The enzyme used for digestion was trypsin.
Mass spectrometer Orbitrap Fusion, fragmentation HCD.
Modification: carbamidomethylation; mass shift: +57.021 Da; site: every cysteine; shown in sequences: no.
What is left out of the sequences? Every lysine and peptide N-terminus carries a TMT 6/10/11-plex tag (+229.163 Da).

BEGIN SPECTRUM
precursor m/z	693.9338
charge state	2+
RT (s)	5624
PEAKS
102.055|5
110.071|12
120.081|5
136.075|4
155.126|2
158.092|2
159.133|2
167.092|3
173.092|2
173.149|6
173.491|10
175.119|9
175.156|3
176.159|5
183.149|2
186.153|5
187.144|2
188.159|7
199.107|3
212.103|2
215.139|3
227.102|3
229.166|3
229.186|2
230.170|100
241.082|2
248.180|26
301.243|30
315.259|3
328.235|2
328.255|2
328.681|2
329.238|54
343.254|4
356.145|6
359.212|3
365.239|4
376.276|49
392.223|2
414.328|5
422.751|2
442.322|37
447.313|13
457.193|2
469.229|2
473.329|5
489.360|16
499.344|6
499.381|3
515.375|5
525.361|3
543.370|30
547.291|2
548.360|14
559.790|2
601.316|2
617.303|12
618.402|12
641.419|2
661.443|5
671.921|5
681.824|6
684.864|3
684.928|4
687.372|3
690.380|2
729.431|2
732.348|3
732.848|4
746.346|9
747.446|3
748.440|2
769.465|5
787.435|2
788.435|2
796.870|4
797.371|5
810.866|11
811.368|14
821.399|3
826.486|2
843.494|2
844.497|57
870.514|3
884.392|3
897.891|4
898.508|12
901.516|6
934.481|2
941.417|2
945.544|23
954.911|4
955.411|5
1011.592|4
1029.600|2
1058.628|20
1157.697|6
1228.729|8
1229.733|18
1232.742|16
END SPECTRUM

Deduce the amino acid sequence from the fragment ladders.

The precursor sits at m/z 693.9338 with charge 2+, so the neutral mass is 1385.853 Da.

y ladder as read from the C-terminus, with water plus a proton (19.018) as the base:
y1 376.276: +357.258 = K(+229.16)
y2 489.360: +113.084 = L/I
y3 618.402: +129.042 = E
y4 747.446: +129.044 = E
y5 844.497: +97.051 = P
y6 945.544: +101.047 = T
y7 1058.628: +113.084 = L/I
The gap from the last y ion to the whole peptide (MH+) is 328.23, which corresponds to V with the terminal +229.16

For the b series, read from the N-terminus and start from a proton (1.007):
b1 329.238: +328.231 = V with the terminal +229.16
b2 442.322: +113.084 = L/I
b3 543.370: +101.048 = T
b5 769.465: +226.095 = a gap (could be E + P, in either order)
b6 898.508: +129.043 = E
b7 1011.592: +113.084 = L/I
From the last b ion up to MH+ less water: 357.26 = K(+229.16)

The spectrum matches VITPEEIK, whose calculated mass is 1385.854 Da. The ladders do not distinguish L from I.

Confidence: confident, 99%
Identified fragments: 102.055 -> imm E, 187.144 -> internal IT-CO, 199.107 -> internal TP, 215.139 -> internal IT, 227.102 -> internal PE, 230.170 -> tag ion, 301.243 -> a1, 329.238 -> b1, 356.145 -> internal PEE, 376.276 -> y1, 414.328 -> a2, 422.751 -> y5^2, 442.322 -> b2, 457.193 -> internal TPEE, 469.229 -> internal PEEI, 489.360 -> y2, 515.375 -> a3, 525.361 -> b3-H2O, 543.370 -> b3, 618.402 -> y3, 684.928 -> precursor-H2O^2, 729.431 -> y4-H2O, 747.446 -> y4, 769.465 -> b5, 826.486 -> y5-H2O, 844.497 -> y5, 870.514 -> a6, 898.508 -> b6, 945.544 -> y6, 1011.592 -> b7, 1058.628 -> y7